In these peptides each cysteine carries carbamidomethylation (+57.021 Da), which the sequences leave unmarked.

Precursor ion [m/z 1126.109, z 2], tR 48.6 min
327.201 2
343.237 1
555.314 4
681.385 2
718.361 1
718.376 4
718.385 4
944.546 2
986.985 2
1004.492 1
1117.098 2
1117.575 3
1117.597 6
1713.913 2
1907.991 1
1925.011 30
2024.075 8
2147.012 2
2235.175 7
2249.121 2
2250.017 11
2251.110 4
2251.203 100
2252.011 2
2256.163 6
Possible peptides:
1. QVVPNPTNQTDILIYPN(deam)PVK	probable
Formula: C102H163N25O32 | Theoretical neutral mass: 2250.1896 Da | Share of listed intensity explained: 79% | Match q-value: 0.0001 | Residues the ladder does not order: Q1-V2, P4-N5, P6-I12, P16-N17, P18-K20
Peak labels: b3 at 327.201 | y3 at 343.237 | y5 at 555.314 | y6 at 718.376 | b7-H2O at 718.385 | y8 at 944.546 | prec-H2O(2+) at 1117.098 | prec-NH3(2+) at 1117.597 | y15 at 1713.913 | y17-NH3 at 1907.991 | y17 at 1925.011 | y18 at 2024.075 | prec at 2251.203

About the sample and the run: Sample from Chryseobacterium nematophagum. Experimental condition: material: culture supernatant (secreted proteins); genotype: wild type; time: overnight culture; extract: TCA precipitation. The sample was digested using trypsin. Spectrometer: timsTOF HT.